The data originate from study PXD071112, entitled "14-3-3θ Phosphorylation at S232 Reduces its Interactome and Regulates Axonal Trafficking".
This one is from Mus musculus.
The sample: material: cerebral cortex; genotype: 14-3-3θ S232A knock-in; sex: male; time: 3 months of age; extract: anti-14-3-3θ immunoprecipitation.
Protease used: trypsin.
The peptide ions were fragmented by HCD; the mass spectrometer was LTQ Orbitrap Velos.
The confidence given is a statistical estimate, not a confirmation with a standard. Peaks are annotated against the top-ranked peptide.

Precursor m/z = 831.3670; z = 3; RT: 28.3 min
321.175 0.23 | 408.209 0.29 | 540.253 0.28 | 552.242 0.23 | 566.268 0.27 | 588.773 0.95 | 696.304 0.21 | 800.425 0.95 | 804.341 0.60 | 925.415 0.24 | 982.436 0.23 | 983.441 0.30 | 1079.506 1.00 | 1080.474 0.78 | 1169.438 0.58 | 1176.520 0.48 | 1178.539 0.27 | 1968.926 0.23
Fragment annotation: 321.175 = y(3), 408.209 = y(4), 540.253 = y(12)++, 552.242 = b(6)-H2O, 566.268 = y(6), 588.773 = y(13)++, 804.341 = b(8), 925.415 = y(10), 982.436 = y(11), 1079.506 = y(12), 1169.438 = b(11), 1176.520 = y(13)
ID: KPGDGDSFYSDFPPGGSTNSASSSK, probability 0.90
Elemental formula: C106H154N28O42
Matched intensity: 66%
Bonds covered: 9 of 24
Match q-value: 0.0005
Species: Mus musculus